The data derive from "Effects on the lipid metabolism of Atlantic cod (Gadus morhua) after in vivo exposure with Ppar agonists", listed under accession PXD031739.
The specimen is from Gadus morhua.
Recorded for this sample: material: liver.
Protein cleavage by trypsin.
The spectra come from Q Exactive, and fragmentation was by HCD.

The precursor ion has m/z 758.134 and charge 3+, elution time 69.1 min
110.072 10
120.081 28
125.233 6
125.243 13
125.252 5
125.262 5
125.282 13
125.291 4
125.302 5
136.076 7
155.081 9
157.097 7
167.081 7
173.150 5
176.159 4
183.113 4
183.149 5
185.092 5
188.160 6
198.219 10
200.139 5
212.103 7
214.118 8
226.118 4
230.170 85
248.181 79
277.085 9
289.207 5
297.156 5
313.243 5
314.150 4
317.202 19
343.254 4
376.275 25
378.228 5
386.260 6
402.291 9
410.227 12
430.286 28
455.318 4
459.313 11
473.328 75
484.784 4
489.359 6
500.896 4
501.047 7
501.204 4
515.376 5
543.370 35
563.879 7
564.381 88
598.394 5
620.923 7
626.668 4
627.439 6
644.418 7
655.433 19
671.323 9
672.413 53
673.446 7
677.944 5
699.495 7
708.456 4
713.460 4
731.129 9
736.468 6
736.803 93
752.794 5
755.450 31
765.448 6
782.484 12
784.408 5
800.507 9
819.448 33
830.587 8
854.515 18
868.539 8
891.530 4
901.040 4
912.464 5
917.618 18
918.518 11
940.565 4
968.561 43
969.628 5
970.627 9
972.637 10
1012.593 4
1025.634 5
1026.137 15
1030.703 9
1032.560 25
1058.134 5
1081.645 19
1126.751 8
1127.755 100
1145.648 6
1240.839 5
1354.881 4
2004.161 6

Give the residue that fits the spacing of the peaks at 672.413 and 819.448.
Gap: 147.035 | Match: methionine (M) with oxidation | Residue mass: 147.035

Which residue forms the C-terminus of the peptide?
Lysine, written K.

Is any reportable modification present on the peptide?
Yes, the peptide carries a TMT 6/10/11-plex tag on the N-terminus, oxidation on M5, a TMT 6/10/11-plex tag on K12 and a TMT 6/10/11-plex tag on K14.

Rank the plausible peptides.
1) [TMT6plex]-SILEM[Oxidation]VNIPLSK[TMT6plex]PK[TMT6plex] (99%)

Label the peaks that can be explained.
internal VN 214.118, whole tag 230.170, internal EM[Oxidation] 277.085, a(1) 289.207, b(1) 317.202, y(1) 376.275, a(2) 402.291, b(2) 430.286, y(2)-H2O 455.318, y(4)²⁺ 459.313, y(2) 473.328, a(3) 515.376, b(3) 543.370, y(6)²⁺ 564.381, y(7)²⁺ 620.923, a(4) 644.418, internal PLSK[TMT6plex] 655.433, b(4) 672.413, y(8)²⁺ 677.944, parent-CH4SO³⁺ 736.803, b(5)-CH4SO 755.450, b(5) 819.448, y(3) 830.587, b(6)-CH4SO 854.515, b(12)-H2O²⁺ 891.530, y(4) 917.618, b(6) 918.518, b(7)-CH4SO 968.561, y(5) 1030.703, b(7) 1032.560, b(8)-CH4SO 1081.645, y(6) 1127.755, b(8) 1145.648, y(7) 1240.839, y(8) 1354.881

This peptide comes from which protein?
protein-glutamine gamma-glutamyltransferase (V9I305), residues 574 to 587 (other genes whose proteins hold it: 3).

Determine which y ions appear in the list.
y1, y2, y3, y4, y5, y6, y7 and y8.

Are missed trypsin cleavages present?
No missed sites.

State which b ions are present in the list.
b1, b2, b3, b4, b5, b6, b7 and b8.